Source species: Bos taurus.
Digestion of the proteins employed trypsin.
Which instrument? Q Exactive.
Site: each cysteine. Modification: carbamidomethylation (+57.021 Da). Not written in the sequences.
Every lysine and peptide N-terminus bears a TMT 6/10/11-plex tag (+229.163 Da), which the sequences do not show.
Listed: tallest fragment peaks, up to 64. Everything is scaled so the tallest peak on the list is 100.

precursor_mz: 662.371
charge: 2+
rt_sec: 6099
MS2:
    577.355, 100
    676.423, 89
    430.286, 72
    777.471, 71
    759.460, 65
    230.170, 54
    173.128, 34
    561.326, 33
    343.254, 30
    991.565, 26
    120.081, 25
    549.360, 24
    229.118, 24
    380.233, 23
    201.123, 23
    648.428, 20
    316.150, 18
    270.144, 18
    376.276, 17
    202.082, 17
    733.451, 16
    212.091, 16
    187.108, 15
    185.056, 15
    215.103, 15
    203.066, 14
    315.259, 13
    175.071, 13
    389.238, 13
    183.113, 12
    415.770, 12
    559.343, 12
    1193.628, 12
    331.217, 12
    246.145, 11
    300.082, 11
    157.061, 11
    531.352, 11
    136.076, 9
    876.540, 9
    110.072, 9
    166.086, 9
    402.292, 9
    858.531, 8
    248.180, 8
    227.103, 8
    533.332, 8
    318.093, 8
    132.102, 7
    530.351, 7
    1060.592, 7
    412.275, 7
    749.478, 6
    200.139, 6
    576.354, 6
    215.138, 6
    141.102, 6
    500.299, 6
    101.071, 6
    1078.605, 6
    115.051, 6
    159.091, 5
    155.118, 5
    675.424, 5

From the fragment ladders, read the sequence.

With m/z 662.371 and charge 2+, the precursor has a neutral mass of 1322.727 Da.

b series | from N-terminus | start H+ (1.007):
b1 343.254: +342.247 = L/I with the terminal +229.16
b2 430.286: +87.032 = S
b3 577.355: +147.069 = F
b4 676.423: +99.068 = V
b5 777.471: +101.048 = T
b6 876.540: +99.069 = V
b7 991.565: +115.025 = D
b8 1078.605: +87.040 = S
End of the b ladder to MH+ - H2O: 227.12 = possibly A + R, or L/I + N, or Q + V (order not shown)

The steps fix LSFVTVDS<227.12>, where a mass stands for residues that they leave open. Each L may be isoleucine.

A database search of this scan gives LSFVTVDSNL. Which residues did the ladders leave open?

Gap 227.12 -> NL (227.127)
Whole peptide: calculated 1322.728 Da, measured 1322.727.

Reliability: secure, 99%
Matched peaks:
132.102: y1
246.145: y2
343.254: b1
430.286: b2
577.355: b3
676.423: b4
777.471: b5
876.540: b6
991.565: b7
1078.605: b8
229.118: y2-NH3
316.150: y3-NH3
412.275: b2-H2O
559.343: b3-H2O
759.460: b5-H2O
858.531: b6-H2O
1060.592: b8-H2O
315.259: a1
402.292: a2
549.360: a3
648.428: a4
749.478: a5
173.128: internal VT-CO
175.071: internal DS-CO
183.113: internal VT-H2O
185.056: internal DS-H2O
187.108: internal VD-CO
201.123: internal VT
202.082: internal SN
203.066: internal DS
215.103: internal VD
120.081: immonium F
230.170: tag ion